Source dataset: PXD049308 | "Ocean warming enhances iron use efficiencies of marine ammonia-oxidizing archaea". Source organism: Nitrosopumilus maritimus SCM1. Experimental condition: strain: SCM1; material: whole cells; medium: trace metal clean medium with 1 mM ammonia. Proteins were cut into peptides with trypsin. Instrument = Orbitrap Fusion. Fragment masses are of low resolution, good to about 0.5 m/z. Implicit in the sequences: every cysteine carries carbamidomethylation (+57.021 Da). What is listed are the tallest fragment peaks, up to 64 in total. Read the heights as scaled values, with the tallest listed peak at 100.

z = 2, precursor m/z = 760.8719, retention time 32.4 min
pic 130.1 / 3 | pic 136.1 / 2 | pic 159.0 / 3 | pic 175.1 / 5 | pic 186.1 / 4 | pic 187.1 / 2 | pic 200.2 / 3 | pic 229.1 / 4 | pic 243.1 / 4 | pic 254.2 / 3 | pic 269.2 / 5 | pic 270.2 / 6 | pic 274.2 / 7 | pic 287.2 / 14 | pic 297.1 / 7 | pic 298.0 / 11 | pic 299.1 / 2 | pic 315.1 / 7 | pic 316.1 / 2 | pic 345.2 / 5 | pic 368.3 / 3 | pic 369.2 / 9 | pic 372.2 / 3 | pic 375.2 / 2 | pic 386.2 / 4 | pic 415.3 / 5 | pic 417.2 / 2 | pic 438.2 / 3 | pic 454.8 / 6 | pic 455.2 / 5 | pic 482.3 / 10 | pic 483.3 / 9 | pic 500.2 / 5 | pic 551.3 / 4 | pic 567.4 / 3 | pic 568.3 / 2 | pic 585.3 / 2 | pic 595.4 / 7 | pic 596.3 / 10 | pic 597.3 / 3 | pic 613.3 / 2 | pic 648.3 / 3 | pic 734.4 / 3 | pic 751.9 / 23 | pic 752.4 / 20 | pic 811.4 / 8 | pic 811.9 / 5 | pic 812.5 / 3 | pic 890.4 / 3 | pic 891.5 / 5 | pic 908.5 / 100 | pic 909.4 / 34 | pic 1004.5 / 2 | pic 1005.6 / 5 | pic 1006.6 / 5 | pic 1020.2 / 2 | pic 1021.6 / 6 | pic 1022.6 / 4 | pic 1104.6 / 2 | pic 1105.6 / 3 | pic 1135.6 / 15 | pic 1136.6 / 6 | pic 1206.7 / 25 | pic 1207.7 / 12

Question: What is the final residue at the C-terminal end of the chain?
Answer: Residue: arginine (R).

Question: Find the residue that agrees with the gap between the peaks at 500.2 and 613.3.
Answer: Gap: 113.1 | Match: leucine or isoleucine (L/I) | Residue mass: 113.1

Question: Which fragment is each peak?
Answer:
* 175.1 = y1 +R
* 274.2 = y2 +V
* 648.3 = y5 +NME
* 811.4 = y6 +Y
* 908.5 = y7 +P
* 454.8 = y7(2+)
* 1021.6 = y8 +I
* 1135.6 = y9 +N
* 1206.7 = y10 +A
* 315.1 = b2 +QW
* 500.2 = b4 +AN
* 613.3 = b5 +I
* 890.4 = y7-H2O
* 891.5 = y7-NH3
* 1004.5 = y8-NH3
* 298.0 = b2-NH3
* 368.3 = b3-H2O
* 369.2 = b3-NH3
* 482.3 = b4-H2O
* 595.4 = b5-H2O
* 596.3 = b5-NH3
* 287.2 = a2
* 585.3 = a5
* 751.9 = prec-H2O(2+)
* 136.1 = imm(Y)
* 597.3 = b5-NH3+i
* 909.4 = y7+i
* 1022.6 = y8+i
* 1136.6 = y9+i
* 1207.7 = y10+i

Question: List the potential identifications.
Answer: QWANIPYNMEVR
Est. probability: 99%
Other contenders: -

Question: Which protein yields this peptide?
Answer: Myo-inositol-1-phosphate synthase (Nmar_0649, A9A3B6), residues 290 to 301.